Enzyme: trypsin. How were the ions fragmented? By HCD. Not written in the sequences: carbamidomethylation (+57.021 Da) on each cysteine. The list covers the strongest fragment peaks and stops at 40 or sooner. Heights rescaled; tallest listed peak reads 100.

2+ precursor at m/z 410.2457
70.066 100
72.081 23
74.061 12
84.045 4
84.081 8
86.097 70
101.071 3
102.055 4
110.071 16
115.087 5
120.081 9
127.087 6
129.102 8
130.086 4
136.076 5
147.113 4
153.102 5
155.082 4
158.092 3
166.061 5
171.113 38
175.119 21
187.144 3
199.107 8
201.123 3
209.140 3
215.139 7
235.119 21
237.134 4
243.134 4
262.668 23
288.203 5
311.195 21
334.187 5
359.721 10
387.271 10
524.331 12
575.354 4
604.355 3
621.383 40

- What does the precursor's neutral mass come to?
  Neutral mass: 818.477 Da; formula: (m/z − 1.00728) × 2.

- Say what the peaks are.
  y1	175.119
y2	288.203
y3	387.271
y4	524.331
y4^2	262.668
y5	621.383
y5^2	311.195
y6^2	359.721
b2	199.107
y1-17	158.092
y5-17	604.355
a1	74.061
a2	171.113
int HV-28	209.140
int PH	235.119
int HV	237.134
int PHV	334.187
immonium P	70.066
immonium V	72.081
immonium L/I	86.097
immonium H	110.071

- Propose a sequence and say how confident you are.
  1. TPPHVIR (prob. 0.99)